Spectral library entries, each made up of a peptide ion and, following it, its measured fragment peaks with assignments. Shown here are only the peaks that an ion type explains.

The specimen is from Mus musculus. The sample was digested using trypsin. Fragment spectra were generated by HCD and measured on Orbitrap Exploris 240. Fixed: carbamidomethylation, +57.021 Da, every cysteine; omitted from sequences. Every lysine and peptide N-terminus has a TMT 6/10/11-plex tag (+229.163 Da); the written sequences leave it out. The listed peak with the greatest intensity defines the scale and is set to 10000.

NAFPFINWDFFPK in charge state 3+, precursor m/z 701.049
```
120.081 : 2861 = F immonium
159.091 : 2808 = W immonium
217.133 : 421 = internal-FP-CO
228.134 : 349 = internal-IN
230.170 : 1469 = intact tag
235.107 : 173 = internal-DF-CO
237.167 : 841 = y2 2+
245.128 : 605 = internal-FP
263.102 : 165 = internal-DF
273.134 : 402 = internal-NW-CO
301.129 : 656 = internal-NW
302.113 : 502 = internal-WD
310.702 : 110 = y3 2+
316.218 : 126 = a1
344.213 : 483 = b1
358.212 : 112 = internal-PFI
376.275 : 1830 = y1
387.255 : 402 = a2
415.249 : 2239 = b2
416.156 : 683 = internal-NWD
449.181 : 116 = internal-WDF
455.317 : 110 = y2-H2O
472.255 : 278 = internal-PFIN
473.328 : 10000 = y2
534.323 : 864 = a3
562.318 : 6548 = b3
602.387 : 105 = y3-H2O
620.396 : 1637 = y3
659.370 : 432 = b4
767.464 : 1071 = y4
773.360 : 121 = internal-PFINWD
778.443 : 989 = a5
806.438 : 4702 = b5
882.491 : 795 = y5
891.527 : 661 = a6
919.522 : 1411 = b6
1005.573 : 110 = a7
1016.538 : 109 = b7-NH3
1033.566 : 1381 = b7
1068.566 : 138 = y6
1317.642 : 117 = b9-NH3
1334.671 : 205 = b9
```
Est. probability: 0.99

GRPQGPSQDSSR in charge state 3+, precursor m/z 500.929
```
112.087 : 1344 = R-NH3 immonium
155.081 : 371 = internal-GP
157.097 : 477 = internal-PS-CO
158.092 : 1927 = y1-NH3
175.071 : 392 = internal-SS
175.119 : 3396 = y1
185.092 : 310 = internal-PS
222.150 : 696 = b2 2+
226.118 : 452 = internal-PQ
230.170 : 328 = intact tag
245.124 : 969 = y2-NH3
262.151 : 518 = y2
262.163 : 488 = b3-NH3 2+
270.677 : 519 = b3 2+
326.192 : 343 = b4-NH3 2+
331.172 : 380 = y3-H2O
332.156 : 374 = y3-NH3
334.706 : 319 = b4 2+
349.183 : 6417 = y3
354.703 : 671 = b5-NH3 2+
363.216 : 935 = b5 2+
388.679 : 810 = y7 2+
411.744 : 230 = b6 2+
426.266 : 4205 = b2-NH3
428.177 : 224 = internal-PSQD
443.293 : 372 = b2
446.252 : 385 = b7-H2O 2+
447.183 : 319 = y4-NH3
455.259 : 1487 = b7 2+
464.210 : 1321 = y4
494.925 : 1413 = precursor-H2O 3+
495.258 : 1690 = precursor-NH3 3+
510.282 : 223 = b8-H2O 2+
519.287 : 1589 = b8 2+
523.319 : 370 = b3-NH3
529.746 : 317 = y10 2+
540.345 : 1261 = b3
567.795 : 373 = b9-H2O 2+
568.288 : 381 = b9-NH3 2+
568.789 : 415 = b9-NH3 2+ isotope
575.242 : 576 = y5-NH3
576.801 : 10000 = b9 2+
592.268 : 1654 = y5
611.311 : 556 = b10-H2O 2+
620.317 : 1599 = b10 2+
651.377 : 1363 = b4-NH3
654.829 : 392 = b11-H2O 2+
662.275 : 298 = y6-NH3
663.833 : 1003 = b11 2+
679.300 : 2721 = y6
708.398 : 1929 = b5-NH3
776.353 : 2341 = y7
815.365 : 280 = y8-H2O
816.348 : 282 = y8-NH3
833.374 : 3016 = y8
892.483 : 260 = b7-NH3
944.405 : 515 = y9-NH3
961.435 : 292 = y9
1058.485 : 1733 = y10
```
Est. probability: 0.99

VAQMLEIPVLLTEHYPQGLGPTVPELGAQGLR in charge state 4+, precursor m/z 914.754
```
110.071 : 2067 = H immonium
136.075 : 405 = Y immonium
169.133 : 901 = internal-PV-CO
175.118 : 373 = y1
181.097 : 1109 = internal-PT-H2O
197.128 : 1268 = internal-PV
199.107 : 873 = internal-PT
227.102 : 991 = internal-PE
230.170 : 2664 = intact tag
238.118 : 1656 = internal-GPT-H2O
243.133 : 356 = internal-LE
256.128 : 462 = internal-GPT
283.140 : 569 = internal-PQG
310.212 : 784 = internal-IPV
329.239 : 665 = b1
368.156 : 443 = internal-TEH
369.211 : 394 = internal-LGPT
400.275 : 404 = b2
470.763 : 1183 = y9 2+
528.333 : 1462 = b3
601.341 : 1658 = y6
659.374 : 2402 = b4
714.424 : 1768 = y7
772.460 : 1251 = b5
843.468 : 491 = y8
901.501 : 4329 = b6
940.519 : 10000 = y9
984.045 : 994 = b15 2+
1014.583 : 3044 = b7
1125.113 : 517 = b18 2+
1210.169 : 713 = b20 2+
1294.711 : 835 = y13
```
Est. probability: 0.99

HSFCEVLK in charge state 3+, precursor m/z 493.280
```
110.071 : 10000 = H immonium
120.081 : 1324 = F immonium
133.043 : 507 = C(cam) immonium
230.170 : 3179 = intact tag
367.229 : 336 = b1
376.275 : 1520 = y1
381.183 : 168 = b4 2+
454.261 : 633 = b2
489.360 : 1372 = y2
573.335 : 163 = a3
588.428 : 399 = y3
601.329 : 483 = b3
717.469 : 232 = y4
761.358 : 179 = b4
890.402 : 306 = b5
```
Est. probability: 0.99